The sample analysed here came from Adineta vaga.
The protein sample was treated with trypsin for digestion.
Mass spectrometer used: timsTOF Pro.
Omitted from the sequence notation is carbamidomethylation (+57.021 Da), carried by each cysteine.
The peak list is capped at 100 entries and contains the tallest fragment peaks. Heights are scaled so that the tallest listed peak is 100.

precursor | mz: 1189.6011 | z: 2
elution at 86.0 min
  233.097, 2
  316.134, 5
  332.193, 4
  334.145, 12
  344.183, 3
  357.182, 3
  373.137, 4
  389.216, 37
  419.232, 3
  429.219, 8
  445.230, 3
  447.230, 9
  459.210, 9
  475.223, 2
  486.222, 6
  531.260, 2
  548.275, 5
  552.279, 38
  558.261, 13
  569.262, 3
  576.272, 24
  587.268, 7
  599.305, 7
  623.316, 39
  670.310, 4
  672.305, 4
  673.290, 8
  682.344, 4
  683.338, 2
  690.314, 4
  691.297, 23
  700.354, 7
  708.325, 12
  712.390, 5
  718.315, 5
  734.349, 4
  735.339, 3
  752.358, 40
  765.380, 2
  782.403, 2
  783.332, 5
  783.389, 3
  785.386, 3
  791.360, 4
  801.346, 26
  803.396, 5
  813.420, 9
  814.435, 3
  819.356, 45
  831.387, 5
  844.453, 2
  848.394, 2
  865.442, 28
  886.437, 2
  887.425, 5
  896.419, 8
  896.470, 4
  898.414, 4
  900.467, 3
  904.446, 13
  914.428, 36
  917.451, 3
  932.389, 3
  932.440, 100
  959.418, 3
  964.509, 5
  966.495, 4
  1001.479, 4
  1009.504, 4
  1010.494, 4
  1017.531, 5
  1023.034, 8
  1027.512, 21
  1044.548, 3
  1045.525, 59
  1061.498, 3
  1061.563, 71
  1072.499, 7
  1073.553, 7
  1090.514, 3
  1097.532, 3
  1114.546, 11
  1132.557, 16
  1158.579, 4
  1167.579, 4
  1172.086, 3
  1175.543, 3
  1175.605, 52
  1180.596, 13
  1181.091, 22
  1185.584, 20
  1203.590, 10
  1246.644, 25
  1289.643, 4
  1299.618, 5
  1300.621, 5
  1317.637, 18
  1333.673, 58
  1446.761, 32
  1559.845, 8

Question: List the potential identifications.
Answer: TMTLEDQIISANPVLEAYGNAK - very high

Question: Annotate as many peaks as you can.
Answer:
b2	233.097
b3-H2O	316.134
y3	332.193
b3	334.145
TLE internal	344.183
EDQ internal	373.137
y4	389.216
a4	419.232
b4-H2O	429.219
b4	447.230
TLED internal	459.210
MTLE internal	475.223
LEDQ internal	486.222
a5	548.275
y5	552.279
b5-H2O	558.261
b5	576.272
y6	623.316
b6-H2O	673.290
b6	691.297
y7-H2O	734.349
y7	752.358
a7	791.360
b7-H2O	801.346
b7	819.356
y16++	844.453
y8	865.442
a8	904.446
b8-H2O	914.428
b8	932.440
y9	964.509
y18++	966.495
a9	1017.531
y19++	1023.034
b9-H2O	1027.512
b9	1045.525
y10	1061.563
y20++	1073.553
b10-H2O	1114.546
b10	1132.557
y11-NH3	1158.579
y11	1175.605
parent-H2O++	1180.596
parent-NH3++	1181.091
b11-H2O	1185.584
b11	1203.590
y12	1246.644
a12	1289.643
b12-H2O	1299.618
b12-NH3	1300.621
b12	1317.637
y13	1333.673
y14	1446.761
y15	1559.845

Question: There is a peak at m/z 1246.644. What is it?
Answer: The annotation at m/z 1246.644 is y12, which stands for the last 12 residues (ANPVLEAYGNAK), charge 1+.